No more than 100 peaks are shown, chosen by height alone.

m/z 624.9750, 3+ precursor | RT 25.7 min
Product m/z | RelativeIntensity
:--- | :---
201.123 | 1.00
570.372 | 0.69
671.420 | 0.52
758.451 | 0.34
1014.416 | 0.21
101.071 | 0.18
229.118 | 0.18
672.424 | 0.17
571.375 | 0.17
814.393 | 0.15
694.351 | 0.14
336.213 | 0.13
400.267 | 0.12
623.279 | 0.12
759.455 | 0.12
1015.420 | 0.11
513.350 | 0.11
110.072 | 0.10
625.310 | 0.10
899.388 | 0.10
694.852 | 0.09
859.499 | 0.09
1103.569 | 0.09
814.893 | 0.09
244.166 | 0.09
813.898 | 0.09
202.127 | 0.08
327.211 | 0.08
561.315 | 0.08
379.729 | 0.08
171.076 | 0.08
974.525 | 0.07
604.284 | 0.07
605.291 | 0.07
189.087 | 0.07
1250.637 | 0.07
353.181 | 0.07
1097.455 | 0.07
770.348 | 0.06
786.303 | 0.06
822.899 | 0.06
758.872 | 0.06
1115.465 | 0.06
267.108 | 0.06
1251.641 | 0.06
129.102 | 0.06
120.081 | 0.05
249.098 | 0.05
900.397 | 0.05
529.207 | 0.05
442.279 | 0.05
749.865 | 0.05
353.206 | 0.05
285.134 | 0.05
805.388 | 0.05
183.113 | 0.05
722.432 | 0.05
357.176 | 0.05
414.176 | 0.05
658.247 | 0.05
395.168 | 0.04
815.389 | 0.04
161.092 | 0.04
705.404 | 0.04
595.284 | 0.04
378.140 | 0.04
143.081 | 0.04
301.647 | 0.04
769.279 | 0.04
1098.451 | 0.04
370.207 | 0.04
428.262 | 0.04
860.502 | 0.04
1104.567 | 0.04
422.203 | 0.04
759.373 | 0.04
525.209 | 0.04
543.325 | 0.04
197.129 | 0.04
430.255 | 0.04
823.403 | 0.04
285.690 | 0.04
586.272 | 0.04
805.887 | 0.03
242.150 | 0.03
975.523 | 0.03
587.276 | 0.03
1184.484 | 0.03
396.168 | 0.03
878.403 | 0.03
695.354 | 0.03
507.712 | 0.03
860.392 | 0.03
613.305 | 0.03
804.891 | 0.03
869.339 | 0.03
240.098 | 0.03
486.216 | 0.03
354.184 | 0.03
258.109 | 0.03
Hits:
1) DLQEHFEDTSTGIRPK - 0.99
Formula: C80H125N23O29
Calculated monoisotopic mass: 1871.9014 Da
Explained intensity: 84%
Measured neutral mass: 1871.903 Da
Order not shown by the fragments: D1-L2, P15-K16
Labelled peaks:
| m/z | ion |
|---|---|
| 101.071 | imm(Q) |
| 110.072 | imm(H) |
| 120.081 | imm(F) |
| 129.102 | y1-H2O |
| 161.092 | int(TS-CO) |
| 171.076 | int(TS-H2O) |
| 189.087 | int(TS) |
| 201.123 | a2 |
| 202.127 | a2+i |
| 229.118 | b2 |
| 240.098 | int(QE-H2O) |
| 242.150 | int(LQ) |
| 244.166 | y2 |
| 249.098 | int(EH-H2O) |
| 258.109 | int(QE) |
| 267.108 | int(EH) |
| 285.134 | int(HF) |
| 285.690 | y5(2+) |
| 327.211 | y6-H2O(2+) |
| 336.213 | y6(2+) |
| 357.176 | b3 |
| 379.729 | y7(2+) |
| 395.168 | int(QEH) |
| 396.168 | int(EHF-H2O) |
| 400.267 | y3 |
| 414.176 | int(EHF) |
| 428.262 | int(TGIR) |
| 430.255 | y8(2+) |
| 486.216 | b4 |
| 507.712 | b8(2+) |
| 513.350 | y4 |
| 529.207 | int(HFED) |
| 570.372 | y5 |
| 571.375 | y5+i |
| 595.284 | a5 |
| 623.279 | b5 |
| 671.420 | y6 |
| 672.424 | y6+i |
| 694.351 | y12(2+) |
| 694.852 | y12(2+)+i |
| 695.354 | y12(2+)+2i |
| 749.865 | y13-H2O(2+) |
| 758.451 | y7 |
| 758.872 | y13(2+) |
| 759.373 | y13(2+)+i |
| 759.455 | y7+i |
| 770.348 | b6 |
| 813.898 | y14-H2O(2+) |
| 814.393 | y14-NH3(2+) |
| 814.893 | y14-NH3(2+)+i |
| 815.389 | y14-NH3(2+)+2i |
| 822.899 | y14(2+) |
| 823.403 | y14(2+)+i |
| 859.499 | y8 |
| 860.502 | y8+i |
| 899.388 | b7 |
| 900.397 | b7+i |
| 974.525 | y9 |
| 975.523 | y9+i |
| 1014.416 | b8 |
| 1015.420 | b8+i |
| 1097.455 | b9-H2O |
| 1098.451 | b9-H2O+i |
| 1103.569 | y10 |
| 1104.567 | y10+i |
| 1115.465 | b9 |
| 1184.484 | b10-H2O |
| 1250.637 | y11 |
| 1251.641 | y11+i |

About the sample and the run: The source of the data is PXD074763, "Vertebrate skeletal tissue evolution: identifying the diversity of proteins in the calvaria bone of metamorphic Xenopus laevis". The specimen is from Xenopus laevis. Recorded for this sample: material: calvaria bone (frontoparietal); time: stage NF60 (metamorphic tadpole). Enzymatic digestion was performed using trypsin. Recorded with HCD fragmentation (instrument: Q Exactive HF-X).